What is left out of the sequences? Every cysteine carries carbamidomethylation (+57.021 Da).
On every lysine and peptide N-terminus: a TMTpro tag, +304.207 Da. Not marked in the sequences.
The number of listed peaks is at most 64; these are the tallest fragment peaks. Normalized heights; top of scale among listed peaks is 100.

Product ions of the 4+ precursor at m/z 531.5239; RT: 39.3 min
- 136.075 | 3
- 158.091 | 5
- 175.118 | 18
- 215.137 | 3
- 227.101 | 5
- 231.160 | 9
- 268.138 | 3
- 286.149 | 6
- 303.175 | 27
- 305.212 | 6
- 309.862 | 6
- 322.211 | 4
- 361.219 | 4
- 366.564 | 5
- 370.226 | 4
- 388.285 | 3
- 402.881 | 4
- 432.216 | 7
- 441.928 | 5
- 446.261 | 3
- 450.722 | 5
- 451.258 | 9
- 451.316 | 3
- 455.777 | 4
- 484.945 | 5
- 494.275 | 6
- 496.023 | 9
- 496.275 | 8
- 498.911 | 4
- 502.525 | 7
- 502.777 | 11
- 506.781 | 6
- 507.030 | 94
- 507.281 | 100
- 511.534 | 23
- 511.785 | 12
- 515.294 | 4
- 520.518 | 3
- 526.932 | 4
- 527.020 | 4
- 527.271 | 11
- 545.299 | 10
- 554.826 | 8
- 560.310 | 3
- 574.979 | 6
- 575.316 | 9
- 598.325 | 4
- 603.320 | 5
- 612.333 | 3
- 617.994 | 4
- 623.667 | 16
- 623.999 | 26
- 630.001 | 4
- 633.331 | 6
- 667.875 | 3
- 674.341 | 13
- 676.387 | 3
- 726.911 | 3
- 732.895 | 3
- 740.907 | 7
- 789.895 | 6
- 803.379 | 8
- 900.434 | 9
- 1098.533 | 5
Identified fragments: 507.281 -> precursor-H3PO4^4 M+1 | 507.030 -> precursor-H3PO4^4 | 303.175 -> y2 | 175.118 -> y1 | 674.341 -> y5 | 527.271 -> precursor-NH3^4 | 545.299 -> y4 | 900.434 -> y7 | 231.160 -> b1^2 | 803.379 -> y6 | 432.216 -> y3 | 740.907 -> b10-H3PO4^2 | 789.895 -> b10^2 | 286.149 -> y2-NH3 | 305.212 -> intact tag | 603.320 -> b7-H2O^2 | 158.091 -> y1-NH3 | 1098.533 -> y9 | 450.722 -> y7^2 | 227.101 -> internal PE | 527.020 -> precursor-H2O^4 | 322.211 -> b3-H3PO4^2 | 526.932 -> b10^3 | 676.387 -> b9-H3PO4^2 | 612.333 -> b7^2
Sequence: RLS[Phospho]QRPTPEELEQR [98%]
Mods: phosphorylation on S3 | Elemental formula: C80[13C]7H149N26[15N]2O31P | Monoisotopic mass: 2122.0857 Da | Error: -9.0 ppm | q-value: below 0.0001 | Measured neutral mass: 2122.066 Da | Order not shown by the fragments: L2-R5, P6-T7

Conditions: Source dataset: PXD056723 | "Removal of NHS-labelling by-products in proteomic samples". Species in the dataset: Homo sapiens and Bos taurus. Conditions of this sample: strain: Expi293; material: cell line tryptic peptides; treatment: pooled quench conditions; extract: phosphopeptide enriched (Zr IMAC); pooled channels: Tris, hydroxylamine, methylamine quench. Proteolytic enzyme: trypsin. Peptides were fragmented with HCD and the spectra were recorded on Orbitrap Ascend.